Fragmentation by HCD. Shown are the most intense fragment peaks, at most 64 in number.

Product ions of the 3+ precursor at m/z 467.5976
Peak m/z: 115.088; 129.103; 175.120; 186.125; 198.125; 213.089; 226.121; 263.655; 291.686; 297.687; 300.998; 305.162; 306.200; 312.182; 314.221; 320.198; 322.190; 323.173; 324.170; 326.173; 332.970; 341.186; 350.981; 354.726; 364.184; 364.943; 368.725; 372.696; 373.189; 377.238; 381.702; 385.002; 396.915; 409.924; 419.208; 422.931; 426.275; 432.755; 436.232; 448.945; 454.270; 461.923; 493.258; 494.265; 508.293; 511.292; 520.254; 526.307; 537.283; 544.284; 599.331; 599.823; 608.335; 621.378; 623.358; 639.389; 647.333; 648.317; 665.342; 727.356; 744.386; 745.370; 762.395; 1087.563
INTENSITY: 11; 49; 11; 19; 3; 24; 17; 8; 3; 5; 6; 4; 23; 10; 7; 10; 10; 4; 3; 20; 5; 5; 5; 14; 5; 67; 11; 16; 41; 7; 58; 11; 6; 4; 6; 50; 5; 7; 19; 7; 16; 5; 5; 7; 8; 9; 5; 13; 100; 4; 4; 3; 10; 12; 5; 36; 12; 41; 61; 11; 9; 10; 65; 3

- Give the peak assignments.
  175.120 y1+; 322.190 y2+; 436.232 y3+; 537.283 y4+; 665.342 y5+; 762.395 y6+; 381.702 y6++; 1087.563 y9+; 544.284 y9++; 608.335 y10++; 186.125 b2+; 314.221 b3+; 526.307 b5+; 263.655 b5++; 639.389 b6+; 320.198 b6++; 368.725 b7++; 432.755 b8++; 305.162 y2-NH3+; 419.208 y3-NH3+; 520.254 y4-NH3+; 647.333 y5-H2O+; 648.317 y5-NH3+; 324.170 y5-H2O++; 744.386 y6-H2O+; 745.370 y6-NH3+; 372.696 y6-H2O++; 373.189 y6-NH3++; 599.331 y10-H2O++; 599.823 y10-NH3++; 508.293 b5-H2O+; 621.378 b6-H2O+; 461.923 parent-NH3+++; 198.125 internal-PQ-CO; 213.089 internal-PD; 226.121 internal-PQ; 326.173 internal-PDL; 341.186 internal-KPD; 454.270 internal-KPDL

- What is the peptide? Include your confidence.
  GKKPDLPQTNFR
Reliability: almost certain, 99%